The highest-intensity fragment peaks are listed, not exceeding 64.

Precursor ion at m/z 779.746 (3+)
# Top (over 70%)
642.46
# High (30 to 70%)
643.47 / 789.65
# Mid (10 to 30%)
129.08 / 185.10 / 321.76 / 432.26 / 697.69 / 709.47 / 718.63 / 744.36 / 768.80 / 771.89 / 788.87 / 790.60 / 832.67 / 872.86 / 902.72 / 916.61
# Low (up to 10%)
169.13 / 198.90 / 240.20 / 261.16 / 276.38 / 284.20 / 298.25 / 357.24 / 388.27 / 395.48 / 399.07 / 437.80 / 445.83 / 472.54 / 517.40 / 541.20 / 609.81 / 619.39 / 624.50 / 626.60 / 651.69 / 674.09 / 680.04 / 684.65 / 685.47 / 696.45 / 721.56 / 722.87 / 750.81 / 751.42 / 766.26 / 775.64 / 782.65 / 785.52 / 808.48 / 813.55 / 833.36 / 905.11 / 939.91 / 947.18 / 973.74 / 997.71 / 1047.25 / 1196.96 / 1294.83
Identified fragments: 642.46 is y7 | 321.76 is y7²⁺ | 789.65 is y8 +F | 395.48 is y8²⁺ | 902.72 is y9 +L | 973.74 is y10 +A | 785.52 is y16²⁺ | 185.10 is b2 +AI | 768.80 is b8 | 1196.96 is b12 | 624.50 is y7-H2O | 684.65 is y14-H2O²⁺ | 674.09 is b14-H2O²⁺ | 709.47 is b15-H2O²⁺ | 766.26 is b16-H2O²⁺ | 916.61 is b19-H2O²⁺ | 718.63 is b15²⁺ or y22³⁺ | 643.47 is y7 iso1 | 790.60 is y8 iso1
Sequence: AIAKGPETLAEDPAALFPGAGANR (probable, 90%)
PTMs: none
Chemical formula: C103H165N29O33
Bond coverage: 7 of 23
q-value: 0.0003
Precursor neutral mass: 2336.216 Da

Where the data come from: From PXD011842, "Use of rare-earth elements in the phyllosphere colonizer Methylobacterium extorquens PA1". Origin (species): Methylorubrum extorquens PA1. Experimental condition: strain: PA1; material: bacterial cells. Digestion: trypsin. Instrument and fragmentation method: Orbitrap Fusion, HCD. Fragment m/z values are accurate only to about 0.5.